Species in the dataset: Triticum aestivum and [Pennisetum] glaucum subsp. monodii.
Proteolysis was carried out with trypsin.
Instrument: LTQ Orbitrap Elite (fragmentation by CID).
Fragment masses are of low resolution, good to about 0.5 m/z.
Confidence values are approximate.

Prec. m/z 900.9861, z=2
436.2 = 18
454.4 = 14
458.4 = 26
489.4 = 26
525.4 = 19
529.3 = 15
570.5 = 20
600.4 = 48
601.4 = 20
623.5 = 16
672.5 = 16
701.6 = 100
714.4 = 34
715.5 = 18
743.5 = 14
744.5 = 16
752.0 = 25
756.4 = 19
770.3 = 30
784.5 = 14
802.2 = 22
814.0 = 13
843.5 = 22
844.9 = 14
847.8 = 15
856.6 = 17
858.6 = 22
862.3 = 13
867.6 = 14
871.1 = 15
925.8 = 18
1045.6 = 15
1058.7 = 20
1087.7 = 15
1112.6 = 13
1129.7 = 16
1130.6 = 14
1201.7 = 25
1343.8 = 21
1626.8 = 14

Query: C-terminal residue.
R, arginine.

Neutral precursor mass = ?
Take the m/z, subtract 1.00728, multiply what remains by 2, and you get 1799.958 Da.

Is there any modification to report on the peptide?
Yes, specifically cyclisation to pyroglutamate on the N-terminus.

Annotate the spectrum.
436.2 -> b(5)-H2O, 454.4 -> b(5), 458.4 -> y(4), 525.4 -> b(6), 529.3 -> y(5), 600.4 -> y(6), 601.4 -> y(6) iso1, 672.5 -> b(7), 743.5 -> b(8), 756.4 -> y(8), 843.5 -> y(9), 1045.6 -> b(11), 1058.7 -> y(11), 1112.6 -> y(12)-NH3, 1129.7 -> y(12), 1201.7 -> b(13), 1343.8 -> b(15), 1626.8 -> b(18)

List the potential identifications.
(-17.03)-QAVTAAFATNSGVAAGLIR (confident, 99%)